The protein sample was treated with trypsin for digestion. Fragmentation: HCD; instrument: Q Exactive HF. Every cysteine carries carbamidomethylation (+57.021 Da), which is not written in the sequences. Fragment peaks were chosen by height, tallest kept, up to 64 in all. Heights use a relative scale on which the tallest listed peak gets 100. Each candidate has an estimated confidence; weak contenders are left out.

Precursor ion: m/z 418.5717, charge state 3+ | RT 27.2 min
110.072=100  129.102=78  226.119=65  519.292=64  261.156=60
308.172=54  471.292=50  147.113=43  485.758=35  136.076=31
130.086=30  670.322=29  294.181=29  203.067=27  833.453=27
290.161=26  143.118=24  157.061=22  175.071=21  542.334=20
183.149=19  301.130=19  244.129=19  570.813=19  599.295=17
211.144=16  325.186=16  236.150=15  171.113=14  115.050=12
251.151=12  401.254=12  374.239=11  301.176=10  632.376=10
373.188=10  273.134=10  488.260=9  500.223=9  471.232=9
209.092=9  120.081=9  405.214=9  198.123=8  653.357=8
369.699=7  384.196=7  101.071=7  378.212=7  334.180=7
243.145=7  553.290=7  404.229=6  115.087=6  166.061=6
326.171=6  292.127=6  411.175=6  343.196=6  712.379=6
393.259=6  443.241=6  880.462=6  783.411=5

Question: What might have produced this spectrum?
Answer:
  LGLHYQAPLNK: secure, 99%

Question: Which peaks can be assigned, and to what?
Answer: H immonium (110.072); y1-H2O+ (129.102); y2+ (261.156); int. GLH (308.172); y4+ (471.292); y1+ (147.113); y8++ (485.758); Y immonium (136.076); y1-NH3+ (130.086); y7+ (833.453); a2+ (143.118); y5+ (542.334); int. PL-CO (183.149); int. HY (301.130); y2-NH3+ (244.129); y10++ (570.813); int. PL (211.144); int. PLN (325.186); y4++ (236.150); b2+ (171.113); int. LH (251.151); y3+ (374.239); int. HY-CO (273.134); int. HYQA (500.223); int. GLHY (471.232); y6-NH3+ (653.357); Q immonium (101.071); y2-H2O+ (243.145); int. YQ (292.127); b6+ (712.379); b8+ (880.462); b7+ (783.411)

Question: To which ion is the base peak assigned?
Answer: The ion observed at m/z 110.072 is H immonium. It represents the immonium ion of histidine.